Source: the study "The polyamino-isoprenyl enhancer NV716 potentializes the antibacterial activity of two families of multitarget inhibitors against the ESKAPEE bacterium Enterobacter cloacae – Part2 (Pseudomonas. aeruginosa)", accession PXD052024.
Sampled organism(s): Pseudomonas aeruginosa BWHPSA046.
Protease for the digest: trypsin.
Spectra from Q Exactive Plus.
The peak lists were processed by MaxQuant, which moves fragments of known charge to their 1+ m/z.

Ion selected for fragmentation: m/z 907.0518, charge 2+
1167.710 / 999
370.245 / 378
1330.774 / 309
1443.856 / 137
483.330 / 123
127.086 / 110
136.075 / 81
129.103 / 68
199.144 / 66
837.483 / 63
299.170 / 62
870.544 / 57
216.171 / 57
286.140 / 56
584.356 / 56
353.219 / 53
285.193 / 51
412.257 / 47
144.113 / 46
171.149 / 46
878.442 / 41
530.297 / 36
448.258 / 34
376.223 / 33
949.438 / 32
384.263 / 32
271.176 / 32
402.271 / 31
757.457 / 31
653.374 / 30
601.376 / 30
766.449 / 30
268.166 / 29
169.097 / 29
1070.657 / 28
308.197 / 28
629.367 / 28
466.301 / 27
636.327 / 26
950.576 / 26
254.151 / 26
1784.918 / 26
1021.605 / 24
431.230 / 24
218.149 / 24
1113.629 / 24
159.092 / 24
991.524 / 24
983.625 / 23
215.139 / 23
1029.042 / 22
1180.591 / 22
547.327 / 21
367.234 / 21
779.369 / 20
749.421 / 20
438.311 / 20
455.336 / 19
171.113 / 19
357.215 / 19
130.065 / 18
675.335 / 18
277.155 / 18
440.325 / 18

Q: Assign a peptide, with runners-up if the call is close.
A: VVK[+43.0058]LYPSILNQIAIAK
Probability correct: 90%

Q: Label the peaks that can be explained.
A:
- y1-H2O, 129.103
- immonium Y, 136.075
- a2, 171.149
- b2, 199.144
- y2, 218.149
- internal VK[+43.0058], 271.176
- internal LY, 277.155
- internal K[+43.0058]L, 285.193
- b3-NH3, 353.219
- b3, 370.245
- y4-H2O, 384.263
- y4, 402.271
- internal K[+43.0058]LY, 448.258
- a4, 455.336
- b4-NH3, 466.301
- b4, 483.330
- internal VK[+43.0058]LY, 547.327
- y11²⁺, 584.356
- b5-NH3, 629.367
- y7, 757.457
- y8, 870.544
- y9, 983.625
- y10, 1070.657
- y11, 1167.710
- y12, 1330.774
- y13, 1443.856

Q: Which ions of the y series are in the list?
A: y2, y4, y7, y8, y9, y10, y11, y12 and y13.

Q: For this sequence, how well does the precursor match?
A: The m/z should be 907.0509 in theory, so the error is +1.0 ppm.

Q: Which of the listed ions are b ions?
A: b2, b3 and b4.